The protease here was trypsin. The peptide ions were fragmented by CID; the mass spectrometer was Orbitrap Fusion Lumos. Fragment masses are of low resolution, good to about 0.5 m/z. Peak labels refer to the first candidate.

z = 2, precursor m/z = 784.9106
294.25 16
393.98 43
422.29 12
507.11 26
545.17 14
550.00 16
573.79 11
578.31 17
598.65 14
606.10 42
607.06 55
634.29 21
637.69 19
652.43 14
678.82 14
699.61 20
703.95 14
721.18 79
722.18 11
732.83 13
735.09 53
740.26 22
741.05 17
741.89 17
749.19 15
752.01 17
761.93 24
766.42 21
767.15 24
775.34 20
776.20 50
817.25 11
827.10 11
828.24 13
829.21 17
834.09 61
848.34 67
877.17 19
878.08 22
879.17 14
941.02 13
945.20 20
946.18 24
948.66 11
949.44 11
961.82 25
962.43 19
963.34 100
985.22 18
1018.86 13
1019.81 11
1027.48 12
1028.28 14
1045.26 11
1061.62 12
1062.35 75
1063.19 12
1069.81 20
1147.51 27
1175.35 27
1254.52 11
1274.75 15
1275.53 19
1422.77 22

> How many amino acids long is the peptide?
A total of 13 residues.

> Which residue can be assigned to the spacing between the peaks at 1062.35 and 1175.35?
Spacing 113.00 -> leucine or isoleucine (L/I), residue mass 113.08.

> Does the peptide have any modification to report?
No, nothing to report.

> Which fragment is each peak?
422.29 -> y3 +QFK; 550.00 -> y4 +Q; 607.06 -> y5 +G; 721.18 -> y6 +N; 834.09 -> y7 +I; 963.34 -> y8 +E; 1062.35 -> y9 +V; 1175.35 -> y10 +I; 1274.75 -> y11 +V; 637.69 -> y11++; 393.98 -> b3 +MYV; 507.11 -> b4 +I; 606.10 -> b5 +V; 735.09 -> b6 +E; 848.34 -> b7 +I; 962.43 -> b8 +N; 1147.51 -> b10 +GQ; 1275.53 -> b11 +Q; 817.25 -> y7-NH3; 946.18 -> y8-NH3; 1045.26 -> y9-NH3; 945.20 -> b8-NH3 or y8-H2O; 776.20 -> parent-H2O++; 722.18 -> y6 iso1; 1063.19 -> y9 iso1

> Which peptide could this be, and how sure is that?
1. MYVIVEINGQQFK - high

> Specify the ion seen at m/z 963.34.
m/z 963.34 = y8; the last 8 residues (EINGQQFK), charge 1+.

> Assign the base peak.
Identity of m/z 963.34: y8 - the last 8 residues (EINGQQFK), charge 1+.